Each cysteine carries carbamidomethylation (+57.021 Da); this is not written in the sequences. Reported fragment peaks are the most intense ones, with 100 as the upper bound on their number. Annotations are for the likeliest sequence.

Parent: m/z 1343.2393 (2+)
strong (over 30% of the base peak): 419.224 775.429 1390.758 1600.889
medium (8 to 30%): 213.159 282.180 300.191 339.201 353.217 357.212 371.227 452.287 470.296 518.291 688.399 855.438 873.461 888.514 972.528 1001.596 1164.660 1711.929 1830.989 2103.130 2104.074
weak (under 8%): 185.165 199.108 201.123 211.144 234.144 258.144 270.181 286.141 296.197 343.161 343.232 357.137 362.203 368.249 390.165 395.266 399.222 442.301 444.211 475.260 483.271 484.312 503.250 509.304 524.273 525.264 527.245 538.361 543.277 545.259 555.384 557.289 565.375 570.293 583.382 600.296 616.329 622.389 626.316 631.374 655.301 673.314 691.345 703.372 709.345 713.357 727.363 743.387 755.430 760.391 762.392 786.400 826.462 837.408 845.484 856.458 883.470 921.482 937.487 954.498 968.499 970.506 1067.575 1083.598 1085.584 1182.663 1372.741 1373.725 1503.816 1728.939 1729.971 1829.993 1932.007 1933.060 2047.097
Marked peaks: 185.165 is a2, 201.123 is internal IS, 211.144 is internal PI, 213.159 is b2, 234.144 is y2, 258.144 is internal SLG, 270.181 is internal GLV, 282.180 is b3-H2O, 286.141 is internal IGD, 300.191 is b3, 339.201 is internal QPI, 343.161 is internal GIGD, 357.212 is internal SGLV, 362.203 is y4, 371.227 is internal ISLG, 390.165 is internal PEY, 395.266 is b4-H2O, 419.224 is y5, 442.301 is a5, 452.287 is b5-H2O, 470.296 is b5, 503.250 is internal IPEY, 518.291 is y6, 555.384 is a6, 565.375 is b6-H2O, 583.382 is b6, 616.329 is internal PEYIL, 622.389 is b7-H2O, 631.374 is y7, 688.399 is y8, 755.430 is b8, 775.429 is y9, 856.458 is y17-NH3^2+, 888.514 is y10, 1001.596 is y11, 1067.575 is b11-H2O, 1085.584 is b11, 1164.660 is y12, 1372.741 is y14-H2O, 1373.725 is y14-NH3, 1390.758 is y14, 1600.889 is y16, 1711.929 is y17-NH3, 1728.939 is y17, 1829.993 is y18, 1830.989 is y18 isotope
Best hit: VISLGIGDTTQPIPEYILSGLVGGASK [98%]
PTMs: none; Formula: C121H201N29O39; Calculated monoisotopic mass: 2684.4636 Da; Share of listed intensity explained: 75%; Bonds covered: 19 of 26; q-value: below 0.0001; Species: Phaeodactylum tricornutum; Observed mass: 2684.464 Da; Order taken from the database: V1-I2, L4-G5, G7-D8, P12-I13, P14-E15, G24-A25, S26-K27

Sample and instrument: Sample species: Phaeodactylum tricornutum. Sample details: material: cells. enzyme=trypsin. Measured on Q Exactive Plus.